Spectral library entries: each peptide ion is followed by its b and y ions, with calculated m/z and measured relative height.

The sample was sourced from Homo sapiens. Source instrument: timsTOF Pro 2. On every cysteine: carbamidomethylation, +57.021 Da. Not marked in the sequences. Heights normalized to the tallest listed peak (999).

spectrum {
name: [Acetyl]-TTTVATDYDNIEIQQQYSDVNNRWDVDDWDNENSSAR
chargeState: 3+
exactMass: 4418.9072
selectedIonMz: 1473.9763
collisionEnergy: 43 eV
333.188 359 <y(3)>
346.161 310 <b(3)>
420.220 543 <y(4)>
445.229 534 <b(4)>
516.266 630 <b(5)>
534.263 786 <y(5)>
617.314 320 <b(6)>
663.306 407 <y(6)>
732.341 669 <b(7)>
777.349 514 <y(7)>
892.375 592 <y(8)>
895.404 456 <b(8)>
1046.939 466 <y(17) 2+>
1124.474 359 <b(10)>
1153.986 514 <y(19) 2+>
1197.503 999 <y(20) 2+>
1237.558 553 <b(11)>
1279.034 524 <y(21) 2+>
1308.509 369 <y(11)>
1366.601 242 <b(12)>
1407.093 475 <y(23) 2+>
1407.577 543 <y(12)>
1471.122 553 <y(24) 2+>
1479.685 456 <b(13)>
1527.664 601 <y(25) 2+>
1556.710 495 <b(26) 2+>
1592.185 485 <y(26) 2+>
1607.744 194 <b(14)>
1614.224 262 <b(27) 2+>
}

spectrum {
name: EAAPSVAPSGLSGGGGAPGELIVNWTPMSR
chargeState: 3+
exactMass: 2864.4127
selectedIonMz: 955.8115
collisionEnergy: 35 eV
456.209 393 <b(5)>
490.244 661 <y(4)>
555.277 802 <b(6)>
591.292 330 <y(5)>
626.314 464 <b(7)>
723.367 102 <b(8)>
750.387 598 <y(13) 2+>
777.371 189 <y(6)>
814.417 999 <y(15) 2+>
891.414 441 <y(7)>
943.465 708 <y(19) 2+>
980.505 189 <b(11)>
990.483 299 <y(8)>
1000.007 598 <y(20) 2+>
1067.537 189 <b(12)>
1103.567 165 <y(9)>
1120.560 480 <y(23) 2+>
1156.079 79 <y(24) 2+>
1216.651 480 <y(10)>
1238.601 496 <b(15)>
1295.623 165 <b(16)>
1297.655 433 <y(27) 2+>
1366.660 94 <b(17)>
1368.692 102 <y(29) 2+>
1499.767 205 <y(13)>
1649.777 354 <b(20)>
}

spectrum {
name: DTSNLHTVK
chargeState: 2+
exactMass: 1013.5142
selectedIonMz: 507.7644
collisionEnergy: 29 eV
246.181 490 <y(2)>
304.114 377 <b(3)>
347.229 320 <y(3)>
484.288 402 <y(4)>
531.241 452 <b(5)>
597.372 647 <y(5)>
668.300 339 <b(6)>
711.415 352 <y(6)>
769.348 408 <b(7)>
798.447 999 <y(7)>
868.416 421 <b(8)>
899.495 396 <y(8)>
}

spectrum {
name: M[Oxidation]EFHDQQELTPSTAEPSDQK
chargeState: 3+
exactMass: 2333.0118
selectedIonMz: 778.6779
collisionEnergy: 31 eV
390.198 188 <y(3)>
424.154 217 <b(3)>
530.251 901 <y(10) 2+>
531.203 351 <b(8) 2+>
561.213 177 <b(4)>
574.283 261 <y(5)>
580.775 311 <y(11) 2+>
587.745 152 <b(9) 2+>
637.317 243 <y(12) 2+>
638.269 999 <b(10) 2+>
703.326 141 <y(6)>
730.312 232 <b(12) 2+>
774.363 221 <y(7)>
780.835 72 <b(13) 2+>
804.298 90 <b(6)>
875.411 145 <y(8)>
880.875 40 <b(15) 2+>
932.357 185 <b(7)>
962.443 145 <y(9)>
1059.495 333 <y(10)>
1061.399 329 <b(8)>
1094.460 221 <b(19) 2+>
1160.543 206 <y(11)>
1174.483 47 <b(9)>
1273.627 90 <y(12)>
1275.531 170 <b(10)>
}

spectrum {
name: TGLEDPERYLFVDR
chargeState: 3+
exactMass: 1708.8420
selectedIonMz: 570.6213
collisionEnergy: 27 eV
272.160 289 <b(3)>
290.146 109 <y(2)>
389.214 258 <y(3)>
516.230 219 <b(5)>
536.283 337 <y(4)>
587.791 213 <b(10) 2+>
597.817 380 <y(9) 2+>
649.367 358 <y(5)>
655.330 829 <y(10) 2+>
710.859 240 <b(12) 2+>
719.852 999 <y(11) 2+>
742.325 73 <b(7)>
776.394 155 <y(12) 2+>
804.904 902 <y(13) 2+>
812.430 134 <y(6)>
1061.490 158 <b(9)>
1174.574 149 <b(10)>
1321.642 170 <b(11)>
}